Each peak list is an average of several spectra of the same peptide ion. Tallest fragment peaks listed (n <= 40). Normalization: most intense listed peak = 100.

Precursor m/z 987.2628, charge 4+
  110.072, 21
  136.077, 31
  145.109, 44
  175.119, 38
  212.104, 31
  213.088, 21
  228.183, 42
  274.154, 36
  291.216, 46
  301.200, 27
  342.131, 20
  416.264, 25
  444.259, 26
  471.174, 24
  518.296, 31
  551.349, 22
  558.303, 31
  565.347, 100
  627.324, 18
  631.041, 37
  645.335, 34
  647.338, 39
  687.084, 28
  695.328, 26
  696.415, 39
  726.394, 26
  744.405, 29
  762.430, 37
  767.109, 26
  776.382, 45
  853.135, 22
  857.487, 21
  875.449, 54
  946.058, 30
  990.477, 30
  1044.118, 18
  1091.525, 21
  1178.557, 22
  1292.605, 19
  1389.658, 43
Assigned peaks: 175.119 y1+ +R, 518.296 y4+ +TLE, 647.338 y5+ +E, 776.382 y6+ +E, 875.449 y7+ +V, 990.477 y8+ +D, 1091.525 y9+ +T, 1178.557 y10+ +S, 1292.605 y11+ +N, 1389.658 y12+ +P, 695.328 y12++, 274.154 b1+ +[iTRAQ4plex]-E, 444.259 b3+ +GL, 558.303 b4+ +N, 645.335 b5+ +S, 744.405 b6+ +V, 857.487 b7+ +I, 565.347 b8++ +K[iTRAQ4plex], 946.058 b13++, 631.041 b13+++, 1044.118 b15++ +PV, 696.415 b15+++, 767.109 b17+++ +PD, 853.135 b19+++ +EE, 627.324 b5-H2O+, 726.394 b6-H2O+, 416.264 a3+, 212.104 int PN, 213.088 int PD, 342.131 int PDE, 471.174 int PDEE, 762.430 int PTQYK[iTRAQ4plex], 136.077 immonium Y, 145.109 tag ion
ID: [iTRAQ4plex]-EGLNSVIK[iTRAQ4plex]PTQYK[iTRAQ4plex]PVPDEEPNSTDVEETLER, 99%
Explained intensity: 85%; Cleavages seen: 20 of 30

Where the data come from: organism=Plasmodium falciparum. Fragmentation mode: HCD.